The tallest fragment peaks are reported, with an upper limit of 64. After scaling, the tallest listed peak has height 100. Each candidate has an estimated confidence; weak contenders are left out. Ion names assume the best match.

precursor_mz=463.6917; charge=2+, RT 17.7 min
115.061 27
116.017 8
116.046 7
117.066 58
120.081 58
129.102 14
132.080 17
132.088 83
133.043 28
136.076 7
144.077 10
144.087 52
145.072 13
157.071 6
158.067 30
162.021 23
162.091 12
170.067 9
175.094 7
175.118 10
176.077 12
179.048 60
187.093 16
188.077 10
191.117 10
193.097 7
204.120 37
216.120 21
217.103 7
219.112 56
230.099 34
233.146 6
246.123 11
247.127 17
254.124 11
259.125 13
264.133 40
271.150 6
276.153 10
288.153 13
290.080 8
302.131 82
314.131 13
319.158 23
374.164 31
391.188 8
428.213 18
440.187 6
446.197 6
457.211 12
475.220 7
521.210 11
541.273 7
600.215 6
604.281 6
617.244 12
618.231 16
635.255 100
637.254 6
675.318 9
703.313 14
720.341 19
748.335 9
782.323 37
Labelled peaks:
y1 179.048
y4 521.210
y5 635.255
y6 782.323
b6 748.335
y2-H2O 290.080
y5-H2O 617.244
y5-NH3 618.231
a1 117.066
a2 264.133
a6 720.341
NRGE internal 457.211
immonium F 120.081
immonium C(cam) 133.043
Candidate sequences:
#1 [Carbamidomethyl]-SFNRGEC[Carbamidomethyl], 85%
PTMs: carbamidomethylation on the N-terminus and carbamidomethylation on C7
Error: -2.6 ppm
Intensity explained: 35%
Cleavages seen: 4 of 6
Measured neutral mass: 925.369 Da
Stretches of unproven order: R4-E6

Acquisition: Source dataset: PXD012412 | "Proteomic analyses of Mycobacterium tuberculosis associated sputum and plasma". The study's record names Mycobacterium tuberculosis and Homo sapiens. Sample conditions: extract: FASP tryptic digest. The proteins had been digested by trypsin. The mass spectrometer used was Q Exactive, with HCD as the fragmentation method.